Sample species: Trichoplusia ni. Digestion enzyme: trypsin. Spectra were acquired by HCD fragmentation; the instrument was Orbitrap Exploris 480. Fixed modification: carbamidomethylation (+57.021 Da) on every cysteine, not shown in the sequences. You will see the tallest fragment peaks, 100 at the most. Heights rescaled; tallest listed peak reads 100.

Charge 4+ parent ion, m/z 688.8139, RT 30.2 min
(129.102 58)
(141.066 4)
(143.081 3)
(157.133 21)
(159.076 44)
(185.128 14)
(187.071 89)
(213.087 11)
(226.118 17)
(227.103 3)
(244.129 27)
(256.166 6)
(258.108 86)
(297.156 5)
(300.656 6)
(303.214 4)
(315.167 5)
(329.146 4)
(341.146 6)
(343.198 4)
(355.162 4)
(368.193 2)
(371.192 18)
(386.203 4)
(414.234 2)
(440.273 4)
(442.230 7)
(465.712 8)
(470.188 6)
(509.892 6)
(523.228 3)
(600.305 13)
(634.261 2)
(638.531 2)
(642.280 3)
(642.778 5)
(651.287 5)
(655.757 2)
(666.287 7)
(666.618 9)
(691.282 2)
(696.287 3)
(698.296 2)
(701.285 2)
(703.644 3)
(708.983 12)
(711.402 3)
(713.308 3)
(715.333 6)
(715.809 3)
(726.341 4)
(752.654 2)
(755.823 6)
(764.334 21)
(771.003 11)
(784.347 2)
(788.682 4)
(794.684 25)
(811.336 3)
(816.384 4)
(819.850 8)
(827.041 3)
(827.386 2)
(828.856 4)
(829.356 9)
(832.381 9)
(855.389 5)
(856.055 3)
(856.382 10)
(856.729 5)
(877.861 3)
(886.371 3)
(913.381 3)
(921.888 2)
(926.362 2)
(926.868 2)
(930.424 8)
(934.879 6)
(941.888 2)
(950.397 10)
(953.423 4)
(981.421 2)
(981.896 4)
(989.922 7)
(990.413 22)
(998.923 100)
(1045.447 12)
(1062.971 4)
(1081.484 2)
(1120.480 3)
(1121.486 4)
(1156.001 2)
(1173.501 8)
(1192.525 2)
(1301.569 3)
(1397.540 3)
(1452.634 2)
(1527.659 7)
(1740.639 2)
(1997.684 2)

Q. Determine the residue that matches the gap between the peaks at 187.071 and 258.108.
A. Observed 71.037, residue mass 71.037, matched to alanine (A).

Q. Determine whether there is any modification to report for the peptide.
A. No modifications to list.

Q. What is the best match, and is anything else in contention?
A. DAALAADKPGADEPEQQDNTDCHRK (confidence 99%)

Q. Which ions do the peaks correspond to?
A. 129.102 y1-H2O | 143.081 int AA | 157.133 int AL-CO | 159.076 a2 | 185.128 int AL | 187.071 b2 | 226.118 int PGA | 227.103 int EP | 244.129 int DK | 256.166 int AAL | 258.108 b3 | 300.656 y4++ | 303.214 y2 | 315.167 int ADK | 341.146 int PGAD | 343.198 a4 | 355.162 int PEQ | 371.192 b4 | 386.203 int AADK | 414.234 a5 | 440.273 y3 | 442.230 b5 | 465.712 y7++ | 470.188 int PGADE | 509.892 y12+++ | 523.228 y8++ | 600.305 y4 | 642.280 y10-H2O++ | 642.778 y10-NH3++ | 651.287 y10++ | 666.287 y17+++ | 666.618 y17+++ isotope | 698.296 y5-NH3 | 708.983 y18+++ | 715.333 y5 | 715.809 y11++ | 726.341 b15++ | 755.823 y12-NH3++ | 764.334 y12++ | 771.003 y20+++ | 794.684 y21+++ | 816.384 y6 | 819.850 y13-H2O++ | 828.856 y13++ | 832.381 y22+++ | 856.055 y23+++ | 877.861 y14-NH3++ | 886.371 y14++ | 921.888 y15++ | 930.424 y7 | 941.888 y16-NH3++ | 950.397 y16++ | 989.922 y17-H2O++ | 990.413 y17-NH3++ | 998.923 y17++ | 1045.447 y8 | 1062.971 y18++ | 1120.480 y19++ | 1156.001 y20++ | 1173.501 y9 | 1301.569 y10 | 1527.659 y12

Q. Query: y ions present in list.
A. y2, y3, y4, y5, y6, y7, y8, y9, y10, y11, y12, y13, y14, y15, y16, y17, y18, y19, y20, y21, y22 and y23.

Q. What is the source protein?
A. Polycomb group RING finger protein 3 (LOC113499716, A0A7E5W787), residues 108 to 132.